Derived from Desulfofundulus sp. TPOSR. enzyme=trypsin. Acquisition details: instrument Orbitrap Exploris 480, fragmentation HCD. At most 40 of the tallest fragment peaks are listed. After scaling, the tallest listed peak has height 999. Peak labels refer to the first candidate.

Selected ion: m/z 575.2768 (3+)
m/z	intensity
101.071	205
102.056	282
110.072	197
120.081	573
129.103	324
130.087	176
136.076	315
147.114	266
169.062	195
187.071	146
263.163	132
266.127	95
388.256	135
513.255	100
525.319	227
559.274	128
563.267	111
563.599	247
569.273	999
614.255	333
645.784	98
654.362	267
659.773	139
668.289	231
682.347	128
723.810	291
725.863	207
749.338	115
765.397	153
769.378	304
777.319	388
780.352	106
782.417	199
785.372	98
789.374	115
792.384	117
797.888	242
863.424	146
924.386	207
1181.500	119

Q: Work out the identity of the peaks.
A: y_1 +K 147.11, y_3 +QL 388.26, y_4 +H 525.32, y_4++ 263.16, y_5 +E 654.36, y_6 +Q 782.42, y_10++ 682.35, y_11++ +S 725.86, y_12++ +S 769.38, y_12+++ 513.26, y_13++ +G 797.89, b_2 +EG 187.07, y_1-H2O 129.10, y_1-NH3 130.09, y_6-NH3 765.40, y_13-NH3++ 789.37, b_2-H2O 169.06, b_6-H2O 614.26, b_7-H2O 777.32, b_8-H2O 924.39, b_10-H2O 1181.50, b_11-H2O++ 659.77, b_12-H2O++ 723.81, b_13-H2O++ 780.35, a_1 102.06, p-H2O+++ 569.27, int HQ 266.13, Q immonium 101.07, H immonium 110.07, F immonium 120.08, Y immonium 136.08

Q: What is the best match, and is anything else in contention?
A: EGSSDRYFQEHQLK (near certain, 99%)